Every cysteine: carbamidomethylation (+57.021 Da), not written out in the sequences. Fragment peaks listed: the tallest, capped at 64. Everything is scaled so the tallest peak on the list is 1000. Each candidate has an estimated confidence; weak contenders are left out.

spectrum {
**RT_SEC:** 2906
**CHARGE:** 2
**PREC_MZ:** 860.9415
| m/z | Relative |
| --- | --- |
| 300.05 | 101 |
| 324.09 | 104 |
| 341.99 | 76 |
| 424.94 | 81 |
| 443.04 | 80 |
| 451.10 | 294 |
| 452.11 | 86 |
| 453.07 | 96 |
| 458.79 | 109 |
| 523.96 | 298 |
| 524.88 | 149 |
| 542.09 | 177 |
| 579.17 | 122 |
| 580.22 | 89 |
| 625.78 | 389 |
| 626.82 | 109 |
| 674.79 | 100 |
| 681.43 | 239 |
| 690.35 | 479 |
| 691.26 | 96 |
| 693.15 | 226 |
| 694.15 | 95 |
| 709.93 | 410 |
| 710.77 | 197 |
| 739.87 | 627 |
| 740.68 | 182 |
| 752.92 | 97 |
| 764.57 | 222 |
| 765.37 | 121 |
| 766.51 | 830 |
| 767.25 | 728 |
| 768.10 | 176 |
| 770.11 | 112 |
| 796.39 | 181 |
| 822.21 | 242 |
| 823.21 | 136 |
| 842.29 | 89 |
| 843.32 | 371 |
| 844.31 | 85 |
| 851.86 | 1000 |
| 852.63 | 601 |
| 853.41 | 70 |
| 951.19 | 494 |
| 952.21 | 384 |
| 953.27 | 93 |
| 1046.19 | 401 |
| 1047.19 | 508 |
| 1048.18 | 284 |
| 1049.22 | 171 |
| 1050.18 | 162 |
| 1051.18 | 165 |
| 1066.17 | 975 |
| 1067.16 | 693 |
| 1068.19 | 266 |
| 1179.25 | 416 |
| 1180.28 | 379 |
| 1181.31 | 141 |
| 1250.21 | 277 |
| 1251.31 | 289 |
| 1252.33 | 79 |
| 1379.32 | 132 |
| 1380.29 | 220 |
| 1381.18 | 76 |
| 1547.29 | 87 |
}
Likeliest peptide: ELVEAIDEENKYIR
Confidence: confident, 99%
Other candidates: none
Mods: none; Elemental formula: C75H121N19O27; Calculated mass: 1719.8679 Da; Precursor mass error: +0.3 ppm; Share of listed intensity explained: 51%; Cleavages seen: 11 of 13; Measured neutral mass: 1719.868 Da
Interpreted peaks: 851.86 precursor-H2O++; 1066.17 y8; 1067.16 y8 isotope; 739.87 y12++; 951.19 y7; 690.35 y11++; 1179.25 y9; 625.78 y10++; 952.21 y7 isotope; 1180.28 y9 isotope; 523.96 b5-H2O; 451.10 y3; 1250.21 y10; 822.21 y6; 693.15 y5; 796.39 y13++; 542.09 b5; 823.21 y6 isotope; 1379.32 y11; 579.17 y4; 770.11 b7; 324.09 b3-H2O; 453.07 b4-H2O; 694.15 y5 isotope; 452.11 y3 isotope; 443.04 a4; 341.99 b3

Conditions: Protease: trypsin. Which fragmentation method? CID. Fragment tolerance: 0.5 m/z.